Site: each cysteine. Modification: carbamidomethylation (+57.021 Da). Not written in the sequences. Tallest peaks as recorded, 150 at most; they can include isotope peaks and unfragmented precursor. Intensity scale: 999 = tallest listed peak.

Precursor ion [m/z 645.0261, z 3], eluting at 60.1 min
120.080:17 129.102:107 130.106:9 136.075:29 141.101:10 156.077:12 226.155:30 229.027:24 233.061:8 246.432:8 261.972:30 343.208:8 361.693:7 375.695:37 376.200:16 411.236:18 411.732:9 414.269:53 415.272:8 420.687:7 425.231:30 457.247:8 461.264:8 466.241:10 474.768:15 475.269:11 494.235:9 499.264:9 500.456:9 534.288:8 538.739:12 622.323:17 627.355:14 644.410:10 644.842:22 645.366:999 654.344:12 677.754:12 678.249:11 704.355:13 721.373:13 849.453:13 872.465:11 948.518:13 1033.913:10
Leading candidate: KIQDHQVVINCAIPKGL
Assignment confidence: 90%
Also possible: nothing close
Modifications: only the fixed ones
Chemical formula: C85H145N25O24S
Mass error: -2.6 ppm
Intensity explained: 14%
Bond coverage: 6 of 16
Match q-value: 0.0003
Organism: Homo sapiens
Residues the ladder does not order: K1-H5, N10-I13, P14-L17
Peak identities:
- 414.269: y4
- 375.695: b6^2+
- 425.231: b7^2+
- 622.323: b5
- 376.200: b6^2+ isotope
- 474.768: b8^2+
- 948.518: b8
- 849.453: b7
- 872.465: y8
- 475.269: b8^2+ isotope
- 494.235: int IQDH
- 534.288: y10-NH3^2+
- 415.272: y4 isotope

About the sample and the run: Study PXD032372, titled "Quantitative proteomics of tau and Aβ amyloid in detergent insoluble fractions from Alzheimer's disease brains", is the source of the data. The sample is from Homo sapiens. Recorded for this sample: material: frontal cortex; clinical group: Alzheimer's disease. The proteins underwent Lys-N digestion. Acquired on Orbitrap Eclipse with HCD.